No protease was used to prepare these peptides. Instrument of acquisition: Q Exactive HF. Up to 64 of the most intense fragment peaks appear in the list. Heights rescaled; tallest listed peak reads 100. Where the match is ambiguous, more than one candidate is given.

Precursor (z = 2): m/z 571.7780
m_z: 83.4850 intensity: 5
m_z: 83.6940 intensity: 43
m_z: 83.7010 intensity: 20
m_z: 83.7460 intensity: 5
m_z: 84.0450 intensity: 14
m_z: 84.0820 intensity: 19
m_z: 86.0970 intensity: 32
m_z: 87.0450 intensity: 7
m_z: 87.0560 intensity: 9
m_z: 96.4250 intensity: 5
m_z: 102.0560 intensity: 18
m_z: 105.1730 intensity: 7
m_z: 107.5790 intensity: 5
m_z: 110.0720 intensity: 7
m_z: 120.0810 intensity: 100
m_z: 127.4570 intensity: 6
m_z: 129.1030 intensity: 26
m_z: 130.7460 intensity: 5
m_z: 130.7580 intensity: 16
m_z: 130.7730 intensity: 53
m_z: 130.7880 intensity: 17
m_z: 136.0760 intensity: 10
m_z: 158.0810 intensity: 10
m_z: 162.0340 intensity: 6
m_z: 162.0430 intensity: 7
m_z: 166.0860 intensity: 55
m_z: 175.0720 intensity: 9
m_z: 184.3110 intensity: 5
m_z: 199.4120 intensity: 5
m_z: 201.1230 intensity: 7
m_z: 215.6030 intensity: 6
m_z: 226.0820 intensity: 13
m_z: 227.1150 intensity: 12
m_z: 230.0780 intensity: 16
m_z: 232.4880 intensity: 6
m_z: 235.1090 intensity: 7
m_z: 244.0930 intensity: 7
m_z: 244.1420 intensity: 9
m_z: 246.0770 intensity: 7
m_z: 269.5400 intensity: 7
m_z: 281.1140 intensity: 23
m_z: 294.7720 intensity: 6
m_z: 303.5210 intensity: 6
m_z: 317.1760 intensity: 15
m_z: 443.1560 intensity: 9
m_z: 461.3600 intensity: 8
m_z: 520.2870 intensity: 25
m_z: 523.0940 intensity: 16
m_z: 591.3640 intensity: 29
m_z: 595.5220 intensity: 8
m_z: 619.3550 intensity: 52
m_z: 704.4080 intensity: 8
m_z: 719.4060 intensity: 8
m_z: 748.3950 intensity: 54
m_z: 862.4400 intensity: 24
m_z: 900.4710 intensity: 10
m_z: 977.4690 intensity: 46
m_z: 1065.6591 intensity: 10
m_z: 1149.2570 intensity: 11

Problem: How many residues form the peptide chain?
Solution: Residues: 9.

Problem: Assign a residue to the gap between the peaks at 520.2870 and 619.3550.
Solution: The spacing of 99.0680 matches valine (V), whose residue mass is 99.0684.

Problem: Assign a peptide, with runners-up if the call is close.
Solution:
1) SRIYVENDF (99%)

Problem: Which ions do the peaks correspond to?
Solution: [(166.0860, "y1"), (281.1140, "y2"), (244.1420, "b2"), (520.2870, "b4"), (619.3550, "b5"), (748.3950, "b6"), (862.4400, "b7"), (977.4690, "b8"), (227.1150, "b2-NH3"), (591.3640, "a5"), (226.0820, "internal EN-H2O"), (230.0780, "internal ND"), (244.0930, "internal EN"), (84.0450, "immonium E-H2O"), (86.0970, "immonium L/I"), (87.0560, "immonium N"), (102.0560, "immonium E"), (120.0810, "immonium F"), (136.0760, "immonium Y")]